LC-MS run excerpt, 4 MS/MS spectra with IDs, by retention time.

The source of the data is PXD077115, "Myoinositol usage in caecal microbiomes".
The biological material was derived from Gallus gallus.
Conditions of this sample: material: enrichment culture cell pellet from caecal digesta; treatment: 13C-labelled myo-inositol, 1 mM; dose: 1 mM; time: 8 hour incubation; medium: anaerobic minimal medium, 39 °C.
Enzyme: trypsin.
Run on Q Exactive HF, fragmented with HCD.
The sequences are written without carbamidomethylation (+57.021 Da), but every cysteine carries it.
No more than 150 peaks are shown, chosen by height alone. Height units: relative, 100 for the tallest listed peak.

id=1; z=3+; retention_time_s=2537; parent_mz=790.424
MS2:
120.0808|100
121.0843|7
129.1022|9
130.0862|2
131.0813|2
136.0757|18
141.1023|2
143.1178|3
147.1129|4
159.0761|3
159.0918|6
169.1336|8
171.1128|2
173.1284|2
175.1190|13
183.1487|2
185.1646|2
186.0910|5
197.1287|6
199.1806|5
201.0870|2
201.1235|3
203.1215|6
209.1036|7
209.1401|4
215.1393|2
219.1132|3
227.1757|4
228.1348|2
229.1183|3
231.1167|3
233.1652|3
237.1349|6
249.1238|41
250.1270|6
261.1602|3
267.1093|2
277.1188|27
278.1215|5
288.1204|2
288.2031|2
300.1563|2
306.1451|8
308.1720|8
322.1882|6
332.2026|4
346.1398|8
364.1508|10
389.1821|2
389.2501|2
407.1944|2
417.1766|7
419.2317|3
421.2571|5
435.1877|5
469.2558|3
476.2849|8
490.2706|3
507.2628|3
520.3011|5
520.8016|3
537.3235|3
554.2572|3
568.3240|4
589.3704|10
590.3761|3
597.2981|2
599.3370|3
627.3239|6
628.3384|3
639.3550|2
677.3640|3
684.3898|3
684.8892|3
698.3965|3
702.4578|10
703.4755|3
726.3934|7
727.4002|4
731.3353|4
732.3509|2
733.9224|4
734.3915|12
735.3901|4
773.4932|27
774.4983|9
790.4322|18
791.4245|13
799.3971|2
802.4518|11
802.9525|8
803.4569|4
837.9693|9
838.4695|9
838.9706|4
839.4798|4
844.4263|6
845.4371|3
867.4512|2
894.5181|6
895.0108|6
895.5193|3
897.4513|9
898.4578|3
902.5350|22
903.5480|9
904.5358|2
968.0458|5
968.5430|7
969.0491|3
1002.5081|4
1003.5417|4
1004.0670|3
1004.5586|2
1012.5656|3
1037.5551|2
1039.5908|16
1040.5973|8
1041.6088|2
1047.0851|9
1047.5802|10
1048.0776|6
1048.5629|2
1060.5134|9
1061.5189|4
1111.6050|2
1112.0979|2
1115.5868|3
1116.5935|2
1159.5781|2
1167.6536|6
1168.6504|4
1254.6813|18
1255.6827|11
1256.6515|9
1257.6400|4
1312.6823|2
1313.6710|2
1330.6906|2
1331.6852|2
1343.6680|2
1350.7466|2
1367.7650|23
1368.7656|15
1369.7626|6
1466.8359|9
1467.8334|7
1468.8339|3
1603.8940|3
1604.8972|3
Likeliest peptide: FESAFLAHVLSQHEALLSTIR - confident, 99%
Calculated monoisotopic mass: 2368.2539 Da | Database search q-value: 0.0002 | Protein's organism: Gallus gallus | Observed mass: 2368.250 Da | Residues whose order the peaks leave open: none
Fragment ions:
imm(F) 120.0808
a2 249.1238
y7 773.4932
b2 277.1188
y12 1367.7650
y8 902.5350
p 3+ 790.4322
y11 1254.6813
y9 1039.5908
y12 13C 1368.7656
y1 175.1190
y11 13C 1255.6827
y14 2+ 802.4518
y5 589.3704
y6 702.4578
b3 364.1508
y19 2+ 13C 1047.5802
y7 13C 774.4983
y15 2+ 13C 838.4695
y15 2+ 837.9693
y13 1466.8359
y19 2+ 1047.0851
y14 2+ 13C 802.9525
y4 476.2849
b3-H2O 346.1398
y9 13C 1040.5973
internal SAF 306.1451
internal AHV 308.1720
imm(F) 13C 121.0843
internal AH 209.1036
b4-H2O 417.1766
y13 13C 1467.8334
y17 2+ 13C 968.5430
y10 1167.6536
internal HV 237.1349
internal TI-H2O 197.1287
y19 2+ 13C2 1048.0776
internal LAH 322.1882
a2 13C 250.1270
y16 2+ 894.5181
y12 13C2 1369.7626
y9 2+ 520.3011
internal LAHV 421.2571
internal LL-CO 199.1806
b4 435.1877
b2 13C 278.1215
y17 2+ 968.0458
internal HV-CO 209.1401
y15 2+ 13C3 839.4798
y10 13C 1168.6504
y13 2+ 733.9224
b9 1002.5081
y15 2+ 13C2 838.9706
internal LL 227.1757
y14 2+ 13C2 803.4569
y12 2+ 684.3898
y14 1603.8940
internal LS 201.1235
y5 13C 590.3761
internal SAFL 419.2317
internal FL 261.1602
b10 1115.5868
y17 2+ 13C2 969.0491
internal FLAH 469.2558
y14 13C 1604.8972
y13 13C2 1468.8339
internal FL-CO 233.1652
internal SA 159.0761
y12 2+ 13C 684.8892
y9 2+ 13C 520.8016
internal AF 219.1132
y20 2+ 1111.6050
internal TI 215.1393
internal HE 267.1093
b12 1330.6906
b12-H2O 1312.6823
internal LS-CO 173.1284
y12-NH3 1350.7466
internal EA 201.0870
y20 2+ 13C 1112.0979
b12 13C 1331.6852
y9 13C2 1041.6088
internal ESA 288.1204
y2 288.2031
a4 407.1944
y3 389.2501
b10 13C 1116.5935
internal SA-CO 131.0813

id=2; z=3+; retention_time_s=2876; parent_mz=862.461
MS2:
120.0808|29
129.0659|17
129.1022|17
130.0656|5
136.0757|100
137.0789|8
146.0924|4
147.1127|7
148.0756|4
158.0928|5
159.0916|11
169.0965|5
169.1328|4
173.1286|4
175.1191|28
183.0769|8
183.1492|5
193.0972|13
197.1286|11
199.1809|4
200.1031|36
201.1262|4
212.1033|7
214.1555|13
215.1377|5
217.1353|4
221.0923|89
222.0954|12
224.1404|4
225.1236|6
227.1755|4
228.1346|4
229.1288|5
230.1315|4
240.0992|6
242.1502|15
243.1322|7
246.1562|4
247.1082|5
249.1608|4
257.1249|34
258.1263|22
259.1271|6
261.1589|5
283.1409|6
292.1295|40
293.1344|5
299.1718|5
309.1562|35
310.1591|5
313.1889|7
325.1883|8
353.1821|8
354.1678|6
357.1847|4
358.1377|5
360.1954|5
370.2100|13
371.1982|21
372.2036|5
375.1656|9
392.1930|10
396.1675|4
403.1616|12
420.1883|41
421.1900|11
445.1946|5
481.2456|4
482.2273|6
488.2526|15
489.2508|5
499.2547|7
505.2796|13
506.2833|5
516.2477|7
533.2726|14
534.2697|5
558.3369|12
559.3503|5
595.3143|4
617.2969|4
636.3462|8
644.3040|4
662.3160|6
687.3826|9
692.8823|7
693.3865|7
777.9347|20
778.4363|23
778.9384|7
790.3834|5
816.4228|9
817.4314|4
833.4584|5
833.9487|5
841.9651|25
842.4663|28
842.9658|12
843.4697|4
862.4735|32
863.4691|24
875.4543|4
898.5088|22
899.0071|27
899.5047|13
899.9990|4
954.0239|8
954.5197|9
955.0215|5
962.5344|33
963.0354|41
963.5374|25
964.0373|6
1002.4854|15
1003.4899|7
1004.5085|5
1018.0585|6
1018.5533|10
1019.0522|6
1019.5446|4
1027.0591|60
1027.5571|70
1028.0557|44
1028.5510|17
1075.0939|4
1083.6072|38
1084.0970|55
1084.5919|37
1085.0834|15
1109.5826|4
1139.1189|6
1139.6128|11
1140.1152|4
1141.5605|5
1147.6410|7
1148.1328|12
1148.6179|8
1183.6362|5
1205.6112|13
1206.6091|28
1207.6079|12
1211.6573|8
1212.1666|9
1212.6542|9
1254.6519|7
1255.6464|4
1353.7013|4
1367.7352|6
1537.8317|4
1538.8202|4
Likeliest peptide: YGAQLEQLQGLILRGEEELAQAR - confident, 99%
Calculated monoisotopic mass: 2584.3609 Da | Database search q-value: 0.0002 | Protein's organism: Gallus gallus | Observed mass: 2584.361 Da | Residues whose order the peaks leave open: G10-L11, L13-R14, G15-E16, L19-Q21
Fragment ions:
imm(Y) 136.0757
b2 221.0923
y18 2+ 13C 1027.5571
y18 2+ 1027.0591
y18 2+ 13C2 1028.0557
b4 420.1883
y17 2+ 13C 963.0354
b3 292.1295
y19 2+ 1083.6072
internal AQ 200.1031
internal GAQ 257.1249
y17 2+ 962.5344
y15 2+ 13C 842.4663
y1 175.1191
y16 2+ 13C 899.0071
y17 2+ 13C2 963.5374
y15 2+ 841.9651
y14 2+ 13C 778.4363
y16 2+ 898.5088
y14 2+ 777.9347
internal GA 129.0659
y18 2+ 13C3 1028.5510
y9 1002.4854
internal QL 242.1502
b5 533.2726
internal QL-CO 214.1555
a2 193.0972
internal QLQ 370.2100
a5 505.2796
y16 2+ 13C2 899.5047
y5 558.3369
b2 13C 222.0954
b4-NH3 403.1616
y15 2+ 13C2 842.9658
y20-NH3 2+ 13C 1139.6128
b4 13C 421.1900
a4 392.1930
y18-NH3 2+ 1018.5533
y17-NH3 2+ 13C 954.5197
y7 816.4228
y6 687.3826
y22 2+ 13C 1212.1666
y17-NH3 2+ 954.0239
imm(Y) 13C 137.0789
y11 2+ 636.3462
y22 2+ 1211.6573
y12 2+ 692.8823
y9 13C 1003.4899
internal LE 243.1322
y14 2+ 13C2 778.9384
y12 2+ 13C 693.3865
y11-NH3 1254.6519
internal AQL 313.1889
b5-NH3 516.2477
internal QLEQ 499.2547
y17 2+ 13C3 964.0373
y18-H2O 2+ 1018.0585
internal LE-H2O 225.1236
b6 662.3160
y20-NH3 2+ 1139.1189
y18-NH3 2+ 13C 1019.0522
y12-NH3 1367.7352
y15-NH3 2+ 833.4584
b3 13C 293.1344
internal LE-CO 215.1377
a5 13C 506.2833
y10-NH3 1141.5605
internal LQG 299.1718
y17-NH3 2+ 13C2 955.0215
y1-NH3 158.0928
y2-NH3 229.1288
internal LI-CO 199.1809
y2 246.1562
y3-NH3 357.1847
y16 2+ 13C3 899.9990
y15 2+ 13C3 843.4697
b6-H2O 644.3040
y19-NH3 2+ 1075.0939
y7 13C 817.4314
y14-NH3 1537.8317
y20-NH3 2+ 13C2 1140.1152
internal LI 227.1755
y11-NH3 13C 1255.6464

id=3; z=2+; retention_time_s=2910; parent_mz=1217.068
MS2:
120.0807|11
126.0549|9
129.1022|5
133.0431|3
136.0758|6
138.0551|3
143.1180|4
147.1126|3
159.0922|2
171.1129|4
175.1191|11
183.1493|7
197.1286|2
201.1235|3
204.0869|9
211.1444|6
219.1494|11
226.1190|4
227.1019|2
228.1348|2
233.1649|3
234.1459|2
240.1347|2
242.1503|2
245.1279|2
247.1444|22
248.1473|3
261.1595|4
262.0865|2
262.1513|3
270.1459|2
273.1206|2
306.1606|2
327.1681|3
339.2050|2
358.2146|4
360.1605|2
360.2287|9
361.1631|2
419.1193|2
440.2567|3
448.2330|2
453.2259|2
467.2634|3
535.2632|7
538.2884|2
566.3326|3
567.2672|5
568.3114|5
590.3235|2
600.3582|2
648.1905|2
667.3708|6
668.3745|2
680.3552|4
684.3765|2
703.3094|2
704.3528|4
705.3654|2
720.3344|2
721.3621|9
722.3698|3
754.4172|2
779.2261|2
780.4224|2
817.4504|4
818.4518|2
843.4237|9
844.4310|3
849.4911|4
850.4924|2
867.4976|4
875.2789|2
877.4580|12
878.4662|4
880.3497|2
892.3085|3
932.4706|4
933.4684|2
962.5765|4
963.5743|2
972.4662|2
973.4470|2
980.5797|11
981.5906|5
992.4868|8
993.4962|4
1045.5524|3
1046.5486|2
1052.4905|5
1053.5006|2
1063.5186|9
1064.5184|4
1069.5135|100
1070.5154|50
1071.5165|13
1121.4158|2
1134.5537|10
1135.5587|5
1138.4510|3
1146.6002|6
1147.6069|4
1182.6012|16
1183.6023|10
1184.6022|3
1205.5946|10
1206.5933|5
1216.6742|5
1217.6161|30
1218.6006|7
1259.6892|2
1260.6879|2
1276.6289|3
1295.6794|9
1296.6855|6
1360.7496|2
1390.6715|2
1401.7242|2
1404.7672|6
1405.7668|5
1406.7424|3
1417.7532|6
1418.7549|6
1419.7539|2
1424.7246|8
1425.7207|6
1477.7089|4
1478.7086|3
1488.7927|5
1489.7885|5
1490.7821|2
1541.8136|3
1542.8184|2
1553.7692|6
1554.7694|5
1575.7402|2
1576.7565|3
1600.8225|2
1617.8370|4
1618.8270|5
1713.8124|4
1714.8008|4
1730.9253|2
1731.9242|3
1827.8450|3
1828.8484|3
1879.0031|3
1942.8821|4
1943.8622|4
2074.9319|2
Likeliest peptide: VFIMDNCEELIPEYLNFMR - confident, 99%
Calculated monoisotopic mass: 2432.1215 Da | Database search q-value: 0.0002 | Protein's organism: Gallus gallus | Observed mass: 2432.121 Da | Residues whose order the peaks leave open: V1-F2
Fragment ions:
y8 1069.5135
y8 13C 1070.5154
b2 247.1444
y9 1182.6012
y8 13C2 1071.5165
imm(F) 120.0807
a2 219.1494
y1 175.1191
y9 13C 1183.6023
y10 1295.6794
y6 843.4237
b3 360.2287
y11 1424.7246
internal IP-CO 183.1493
y12 1553.7692
internal IP 211.1444
y11 13C 1425.7207
y10 13C 1296.6855
imm(Y) 136.0758
y12 13C 1554.7694
y8-NH3 1052.4905
y4 567.2672
y13 1713.8124
y11-NH3 2+ 704.3528
y5 680.3552
internal FI 261.1595
y15 1942.8821
y14 1827.8450
b9 1138.4510
y6 13C 844.4310
imm(C(cam)) 133.0431
y14 13C 1828.8484
y9 13C2 1184.6022
internal FI-CO 233.1649
b2 13C 248.1473
b6 720.3344
internal PE 227.1019
y8-NH3 13C 1053.5006
y2 306.1606
y3 453.2259
b6-NH3 703.3094
internal LN 228.1348
y7 972.4662
b9-NH3 1121.4158
internal IMD 360.1605

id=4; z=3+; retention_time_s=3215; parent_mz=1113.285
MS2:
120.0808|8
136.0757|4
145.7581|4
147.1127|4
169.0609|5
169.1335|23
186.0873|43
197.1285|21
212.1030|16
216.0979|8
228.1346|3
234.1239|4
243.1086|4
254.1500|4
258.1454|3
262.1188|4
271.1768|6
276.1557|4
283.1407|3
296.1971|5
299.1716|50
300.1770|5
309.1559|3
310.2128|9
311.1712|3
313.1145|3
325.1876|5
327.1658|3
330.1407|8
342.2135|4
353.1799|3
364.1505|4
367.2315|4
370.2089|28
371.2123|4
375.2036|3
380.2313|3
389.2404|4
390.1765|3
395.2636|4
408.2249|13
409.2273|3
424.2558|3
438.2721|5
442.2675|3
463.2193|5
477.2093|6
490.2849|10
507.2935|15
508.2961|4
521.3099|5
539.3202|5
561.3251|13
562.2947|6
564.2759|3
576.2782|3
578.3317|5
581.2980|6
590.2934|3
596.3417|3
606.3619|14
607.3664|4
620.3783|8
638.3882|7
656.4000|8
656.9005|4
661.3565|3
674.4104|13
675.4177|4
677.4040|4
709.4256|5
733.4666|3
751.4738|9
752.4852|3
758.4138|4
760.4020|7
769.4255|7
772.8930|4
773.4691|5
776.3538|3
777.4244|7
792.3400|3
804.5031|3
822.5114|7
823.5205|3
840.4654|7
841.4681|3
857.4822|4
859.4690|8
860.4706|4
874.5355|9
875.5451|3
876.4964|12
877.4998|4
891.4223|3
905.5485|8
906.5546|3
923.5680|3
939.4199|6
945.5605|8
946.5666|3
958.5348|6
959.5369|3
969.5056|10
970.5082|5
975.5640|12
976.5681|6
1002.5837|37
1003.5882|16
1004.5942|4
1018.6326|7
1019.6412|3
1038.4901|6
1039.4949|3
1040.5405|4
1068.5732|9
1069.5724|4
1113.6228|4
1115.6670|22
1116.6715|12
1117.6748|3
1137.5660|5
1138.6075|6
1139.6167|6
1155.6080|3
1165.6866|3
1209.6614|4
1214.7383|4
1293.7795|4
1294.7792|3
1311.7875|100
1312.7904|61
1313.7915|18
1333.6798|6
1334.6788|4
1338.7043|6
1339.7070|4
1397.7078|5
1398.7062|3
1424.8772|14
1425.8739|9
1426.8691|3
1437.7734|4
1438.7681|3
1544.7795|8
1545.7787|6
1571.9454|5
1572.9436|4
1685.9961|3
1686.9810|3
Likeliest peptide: ANIAPNPVVVYAEVSQNFLPVLGATVIATIEK - confident, 99%
Calculated monoisotopic mass: 3336.8333 Da | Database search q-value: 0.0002 | Protein's organism: Gallus gallus | Observed mass: 3336.833 Da | Residues whose order the peaks leave open: A1-N2, P5-N6, P7-V8, Y11-A12, S15-Q16
Fragment ions:
y13 1311.7875
y13 13C 1312.7904
b3 299.1716
b2 186.0873
y10 1002.5837
b4 370.2089
internal PV-CO 169.1335
y11 1115.6670
internal PV 197.1285
y13 13C2 1313.7915
internal PN 212.1030
y10 13C 1003.5882
internal PNPVV 507.2935
internal PNPVVV 606.3619
y14 1424.8772
internal PNPV 408.2249
y5 561.3251
y6 674.4104
b9 876.4964
y11 13C 1116.6715
b10 975.5640
y4 490.2849
y14 13C 1425.8739
y8 874.5355
internal LPV 310.2128
imm(F) 120.0808
b9-NH3 859.4690
y9 945.5605
internal SQ 216.0979
y13 2+ 656.4000
internal SQN 330.1407
b8-NH3 760.4020
b8 777.4244
a3 271.1768
b13 1338.7043
b6 581.2980
b10-NH3 958.5348
b10 13C 976.5681
internal SQNF 477.2093
b3 13C 300.1770
b2-NH3 169.0609
internal VYAE 463.2193
internal PVLGAT 539.3202
internal PVV 296.1971
internal PVLGA 438.2721
y7 773.4691
y15 1571.9454
y13 2+ 13C 656.9005
y2 276.1557
b4 13C 371.2123
y13-H2O 1293.7795
internal QN 243.1086
internal YAE 364.1505
b9 13C 877.4998
y12 1214.7383
internal NF-CO 234.1239
internal PNPVVV 13C 607.3664
imm(Y) 136.0757
y6 13C 675.4177
a4 342.2135
b12 1209.6614
internal PVLG 367.2315
b13 13C 1339.7070
y1 147.1127
y15 13C 1572.9436
internal PVVV 395.2636
y3 389.2404
internal NF 262.1188
internal PNPVV 13C 508.2961
b14 1437.7734
b9-NH3 13C 860.4706
y10 13C2 1004.5942
y14 13C2 1426.8691
y9 13C 946.5666
internal PNP 309.1559
y8 13C 875.5451
y16 1685.9961
internal NFL 375.2036
y2-H2O 258.1454
internal NI 228.1346
internal APN 283.1407
b10-NH3 13C 959.5369
internal QNF 390.1765
y13-H2O 13C 1294.7792
b4-NH3 353.1799
y11 13C2 1117.6748
b14 13C 1438.7681
internal NPV 311.1712
b6-NH3 564.2759
internal PNPV 13C 409.2273